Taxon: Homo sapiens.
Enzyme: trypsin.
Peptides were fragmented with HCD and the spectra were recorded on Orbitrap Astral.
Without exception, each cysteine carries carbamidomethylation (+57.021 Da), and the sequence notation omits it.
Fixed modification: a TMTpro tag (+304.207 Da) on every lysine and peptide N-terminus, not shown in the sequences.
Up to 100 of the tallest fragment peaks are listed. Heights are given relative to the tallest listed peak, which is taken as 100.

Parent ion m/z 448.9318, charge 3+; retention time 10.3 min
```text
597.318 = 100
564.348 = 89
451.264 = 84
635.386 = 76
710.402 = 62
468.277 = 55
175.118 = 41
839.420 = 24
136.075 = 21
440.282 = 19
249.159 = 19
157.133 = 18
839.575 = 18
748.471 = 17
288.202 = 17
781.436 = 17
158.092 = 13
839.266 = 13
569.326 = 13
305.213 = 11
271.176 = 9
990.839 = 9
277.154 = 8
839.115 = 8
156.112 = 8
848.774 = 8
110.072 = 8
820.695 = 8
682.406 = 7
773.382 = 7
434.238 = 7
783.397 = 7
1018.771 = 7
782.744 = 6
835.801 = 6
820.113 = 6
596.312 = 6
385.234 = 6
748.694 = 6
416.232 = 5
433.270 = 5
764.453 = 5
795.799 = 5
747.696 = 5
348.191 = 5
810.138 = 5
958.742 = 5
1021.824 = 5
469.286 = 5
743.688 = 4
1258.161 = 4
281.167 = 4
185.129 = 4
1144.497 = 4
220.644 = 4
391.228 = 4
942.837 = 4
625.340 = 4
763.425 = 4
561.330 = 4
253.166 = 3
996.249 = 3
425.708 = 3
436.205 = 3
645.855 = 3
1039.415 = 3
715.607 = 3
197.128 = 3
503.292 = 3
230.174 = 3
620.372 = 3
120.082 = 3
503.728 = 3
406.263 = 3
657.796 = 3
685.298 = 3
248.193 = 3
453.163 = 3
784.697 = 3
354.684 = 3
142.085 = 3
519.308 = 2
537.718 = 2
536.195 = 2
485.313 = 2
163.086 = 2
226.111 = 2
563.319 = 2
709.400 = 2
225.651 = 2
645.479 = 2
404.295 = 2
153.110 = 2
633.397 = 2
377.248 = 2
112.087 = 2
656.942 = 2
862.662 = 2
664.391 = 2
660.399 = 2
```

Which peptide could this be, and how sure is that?
- YELALYLR [99%]

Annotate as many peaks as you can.
112.087 = imm. R-NH3 | 136.075 = imm. Y | 157.133 = int LA-CO | 158.092 = y1-NH3 | 175.118 = y1 | 185.129 = int LA | 249.159 = int LY-CO | 271.176 = y2-NH3 | 277.154 = int LY | 288.202 = y2 | 305.213 = whole tag | 348.191 = int ALY | 434.238 = y3-NH3 | 440.282 = a1 | 451.264 = y3 | 468.277 = b1 | 564.348 = y4 | 569.326 = a2 | 597.318 = b2 | 635.386 = y5 | 682.406 = a3 | 710.402 = b3 | 748.471 = y6 | 763.425 = b4-H2O | 781.436 = b4

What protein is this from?
Isoform IIb of Profilin-2 (PFN2, P35080-2), residues 129 to 136.

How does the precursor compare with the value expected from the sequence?
That is an error of -2.8 ppm, since the calculated m/z is 448.9331.

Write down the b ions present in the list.
b1, b2, b3 and b4.